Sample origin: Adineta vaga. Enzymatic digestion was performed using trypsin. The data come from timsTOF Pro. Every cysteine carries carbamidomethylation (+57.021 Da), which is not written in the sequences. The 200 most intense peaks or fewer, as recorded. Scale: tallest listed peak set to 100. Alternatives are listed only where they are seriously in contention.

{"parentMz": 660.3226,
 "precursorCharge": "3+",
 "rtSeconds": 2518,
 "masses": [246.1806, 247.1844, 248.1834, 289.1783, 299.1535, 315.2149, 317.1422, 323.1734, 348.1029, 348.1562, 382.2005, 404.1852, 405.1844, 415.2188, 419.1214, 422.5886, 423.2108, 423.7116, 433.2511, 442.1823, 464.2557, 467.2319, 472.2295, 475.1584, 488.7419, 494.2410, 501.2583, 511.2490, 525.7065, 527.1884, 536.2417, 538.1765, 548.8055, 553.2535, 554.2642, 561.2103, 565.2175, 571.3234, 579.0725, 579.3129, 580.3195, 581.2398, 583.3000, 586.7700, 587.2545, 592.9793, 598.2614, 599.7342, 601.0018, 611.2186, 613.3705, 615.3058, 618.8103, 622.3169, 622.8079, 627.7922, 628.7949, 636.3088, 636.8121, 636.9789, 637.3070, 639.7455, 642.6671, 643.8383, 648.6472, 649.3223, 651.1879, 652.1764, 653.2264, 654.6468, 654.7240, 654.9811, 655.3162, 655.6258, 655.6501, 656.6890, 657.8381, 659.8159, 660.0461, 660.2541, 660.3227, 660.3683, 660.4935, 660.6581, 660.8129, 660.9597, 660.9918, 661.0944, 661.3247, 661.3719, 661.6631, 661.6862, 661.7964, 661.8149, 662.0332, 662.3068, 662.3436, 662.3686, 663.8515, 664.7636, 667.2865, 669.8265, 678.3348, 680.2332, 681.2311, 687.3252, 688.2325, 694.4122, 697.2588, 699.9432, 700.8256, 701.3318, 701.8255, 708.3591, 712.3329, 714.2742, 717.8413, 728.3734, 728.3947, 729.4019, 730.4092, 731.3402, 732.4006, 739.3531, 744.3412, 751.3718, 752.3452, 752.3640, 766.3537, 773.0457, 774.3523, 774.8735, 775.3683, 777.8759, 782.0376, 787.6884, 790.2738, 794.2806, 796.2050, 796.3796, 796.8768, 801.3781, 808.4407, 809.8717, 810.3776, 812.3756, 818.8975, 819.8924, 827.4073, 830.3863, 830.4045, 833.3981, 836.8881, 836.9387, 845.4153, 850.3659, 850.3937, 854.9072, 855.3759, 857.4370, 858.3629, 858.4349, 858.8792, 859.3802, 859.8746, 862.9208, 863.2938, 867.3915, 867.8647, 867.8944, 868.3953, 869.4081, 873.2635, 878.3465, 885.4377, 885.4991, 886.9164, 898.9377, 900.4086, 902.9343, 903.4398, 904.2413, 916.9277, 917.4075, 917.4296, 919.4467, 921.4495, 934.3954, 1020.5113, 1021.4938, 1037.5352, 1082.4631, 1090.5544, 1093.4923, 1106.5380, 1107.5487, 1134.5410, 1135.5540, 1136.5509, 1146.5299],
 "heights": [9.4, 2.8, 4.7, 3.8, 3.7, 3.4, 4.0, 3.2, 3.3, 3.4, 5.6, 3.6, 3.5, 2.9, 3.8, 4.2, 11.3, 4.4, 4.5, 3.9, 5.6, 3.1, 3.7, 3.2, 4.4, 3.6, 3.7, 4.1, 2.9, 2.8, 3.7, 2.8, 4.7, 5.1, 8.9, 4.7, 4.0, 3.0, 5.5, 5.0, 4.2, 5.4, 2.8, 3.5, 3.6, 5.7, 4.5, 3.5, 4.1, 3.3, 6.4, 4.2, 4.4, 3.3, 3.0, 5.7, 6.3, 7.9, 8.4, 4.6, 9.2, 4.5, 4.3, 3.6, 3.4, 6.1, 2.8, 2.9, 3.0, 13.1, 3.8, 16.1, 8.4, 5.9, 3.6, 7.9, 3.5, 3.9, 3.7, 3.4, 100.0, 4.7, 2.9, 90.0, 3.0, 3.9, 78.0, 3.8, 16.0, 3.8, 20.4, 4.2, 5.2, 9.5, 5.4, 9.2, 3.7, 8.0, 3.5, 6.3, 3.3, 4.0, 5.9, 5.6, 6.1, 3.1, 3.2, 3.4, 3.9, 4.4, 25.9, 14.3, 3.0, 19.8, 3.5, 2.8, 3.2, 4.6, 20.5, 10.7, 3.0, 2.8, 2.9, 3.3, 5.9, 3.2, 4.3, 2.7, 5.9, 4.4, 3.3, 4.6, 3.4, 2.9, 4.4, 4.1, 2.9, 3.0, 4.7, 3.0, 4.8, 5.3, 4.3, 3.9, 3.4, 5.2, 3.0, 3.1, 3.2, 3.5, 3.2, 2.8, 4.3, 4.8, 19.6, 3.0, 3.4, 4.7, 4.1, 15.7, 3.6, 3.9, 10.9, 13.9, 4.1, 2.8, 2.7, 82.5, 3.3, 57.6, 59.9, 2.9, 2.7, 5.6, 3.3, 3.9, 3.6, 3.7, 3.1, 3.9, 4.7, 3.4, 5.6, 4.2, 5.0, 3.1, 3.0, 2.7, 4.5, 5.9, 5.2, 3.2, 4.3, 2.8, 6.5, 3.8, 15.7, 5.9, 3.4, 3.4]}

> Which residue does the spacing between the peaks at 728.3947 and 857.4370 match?
Gap 129.0423: glutamate (E), residue mass 129.0426.

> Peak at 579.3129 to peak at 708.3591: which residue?
The interval measures 129.0462 and matches glutamate (E), residue mass 129.0426.

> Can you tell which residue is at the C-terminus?
K (lysine).

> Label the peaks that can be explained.
y(2) +VK at 246.1806, y(5) +FAD at 579.3129, y(6) +E at 708.3591, y(7) +H at 845.4153, y(7)^2 at 423.2108, b(5) at 613.3705, b(6) +D at 728.3947, b(7) +E at 857.4370, b(9) +YN at 1134.5410, b(10)^2 +H at 636.3088, b(11)^2 +E at 700.8256, b(12)^2 +F at 774.3523, b(13)^2 +A at 809.8717, b(14)^2 +D at 867.3915, b(15)^2 +V at 916.9277, y(4)-NH3 at 415.2188, y(7)-H2O at 827.4073, y(9)-NH3^2 at 553.2535, y(12)-H2O^2 at 731.3402, b(10)-NH3^2 at 627.7922, b(14)-NH3^2 at 858.8792, precursor-NH3^3 at 654.6468, precursor^3 at 660.3227, int(EFA) at 348.1562, y(2) 13C at 247.1844, y(7)^2 13C at 423.7116, b(10)^2 13C at 636.8121, precursor-NH3^3 13C at 654.9811, precursor-NH3^3 13C2 at 655.3162, precursor-NH3^3 13C3 at 655.6501, precursor^3 13C at 660.6581, precursor^3 13C2 at 660.9918, precursor^3 13C3 at 661.3247, b(11)^2 13C at 701.3318, b(6) 13C at 729.4019, b(6) 13C2 at 730.4092, b(13)^2 13C at 810.3776, b(7) 13C at 858.4349, b(14)-NH3^2 13C at 859.3802, b(14)-NH3^2 13C2 at 859.8746, b(14)^2 13C at 867.8944, b(14)^2 13C2 at 868.3953, b(15)^2 13C at 917.4296, b(9) 13C at 1135.5540, b(9) 13C2 at 1136.5509

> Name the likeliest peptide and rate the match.
LRETLDEYNHEFADVK
Confidence in the match: 99%

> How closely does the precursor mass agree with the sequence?
Calculated m/z: 660.3217; error: +1.4 ppm.

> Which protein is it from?
Homeobox protein cut-like (VCS650_LOCUS37724, A0A815MBR8, Adineta steineri), residues 132 to 147 (not unique: other genes encoding it, 6).

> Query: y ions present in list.
y2, y5, y6 and y7.

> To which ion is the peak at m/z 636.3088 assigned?
That's b(10)^2 at m/z 636.3088, in other words the first 10 residues (LRETLDEYNH), charge 2+.